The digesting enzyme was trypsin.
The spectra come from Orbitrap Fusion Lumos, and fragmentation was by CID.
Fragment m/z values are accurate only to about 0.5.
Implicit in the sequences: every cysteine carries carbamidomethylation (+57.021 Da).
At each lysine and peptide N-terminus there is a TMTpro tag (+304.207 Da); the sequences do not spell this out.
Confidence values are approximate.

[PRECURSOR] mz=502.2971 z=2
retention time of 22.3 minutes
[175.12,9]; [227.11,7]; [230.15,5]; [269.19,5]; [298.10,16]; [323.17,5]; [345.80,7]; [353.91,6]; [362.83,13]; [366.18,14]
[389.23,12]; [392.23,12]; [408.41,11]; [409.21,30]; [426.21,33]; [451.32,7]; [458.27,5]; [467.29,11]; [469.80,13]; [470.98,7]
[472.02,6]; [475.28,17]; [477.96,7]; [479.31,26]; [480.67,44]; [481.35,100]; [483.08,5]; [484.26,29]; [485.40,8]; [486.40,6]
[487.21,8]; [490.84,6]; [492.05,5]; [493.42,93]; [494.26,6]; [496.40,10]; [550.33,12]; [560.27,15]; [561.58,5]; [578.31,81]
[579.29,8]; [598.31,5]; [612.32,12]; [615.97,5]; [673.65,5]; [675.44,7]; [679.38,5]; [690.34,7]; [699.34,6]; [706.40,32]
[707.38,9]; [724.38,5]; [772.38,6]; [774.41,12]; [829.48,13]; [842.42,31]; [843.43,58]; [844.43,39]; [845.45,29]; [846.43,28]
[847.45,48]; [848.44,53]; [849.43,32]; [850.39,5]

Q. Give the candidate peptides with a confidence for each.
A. SSVPPGR
Est. probability: 98%

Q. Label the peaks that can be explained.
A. 493.42 (precursor-H2O 2+); 578.31 (b_3); 426.21 (y_4); 479.31 (b_2); 560.27 (b_3-H2O); 829.48 (b_6); 612.32 (y_6); 392.23 (b_1); 550.33 (a_3); 175.12 (y_1); 579.29 (b_3 13C); 451.32 (a_2); 675.44 (b_4); 772.38 (b_5)

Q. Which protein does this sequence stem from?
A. Amine oxidase [copper-containing] 3 (Aoc3, O08590), residues 304 to 310 (other genes whose proteins hold it: 1).

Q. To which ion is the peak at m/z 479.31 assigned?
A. The signal at m/z 479.31 is annotated b_2: the first 2 residues (SS), charge 1+.

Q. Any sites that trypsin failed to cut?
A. None.